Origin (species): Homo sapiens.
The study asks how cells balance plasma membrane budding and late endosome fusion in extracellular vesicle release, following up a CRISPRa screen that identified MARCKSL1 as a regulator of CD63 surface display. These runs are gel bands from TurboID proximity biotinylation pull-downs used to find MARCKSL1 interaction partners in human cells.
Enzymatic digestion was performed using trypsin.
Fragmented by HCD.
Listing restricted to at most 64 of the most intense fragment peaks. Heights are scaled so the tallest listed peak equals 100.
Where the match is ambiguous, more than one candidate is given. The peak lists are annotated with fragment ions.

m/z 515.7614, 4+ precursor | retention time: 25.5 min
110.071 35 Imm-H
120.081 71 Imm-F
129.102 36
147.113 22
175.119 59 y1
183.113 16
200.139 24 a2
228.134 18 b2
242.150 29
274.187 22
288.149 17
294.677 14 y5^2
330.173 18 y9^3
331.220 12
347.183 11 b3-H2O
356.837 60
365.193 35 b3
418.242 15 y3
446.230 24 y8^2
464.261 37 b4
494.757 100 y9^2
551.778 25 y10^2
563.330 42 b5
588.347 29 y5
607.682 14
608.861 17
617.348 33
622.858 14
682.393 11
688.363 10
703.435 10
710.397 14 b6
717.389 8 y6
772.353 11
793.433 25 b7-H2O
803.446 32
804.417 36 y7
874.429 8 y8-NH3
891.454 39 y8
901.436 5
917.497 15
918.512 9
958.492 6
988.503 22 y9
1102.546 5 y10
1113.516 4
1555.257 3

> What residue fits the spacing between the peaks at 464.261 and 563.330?
The gap comes to 99.069. The residue that fits is valine (V), residue mass 99.068.

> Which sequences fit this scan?
* NLHVVFTM[+15.9949]NPSSEGLKDR (99%)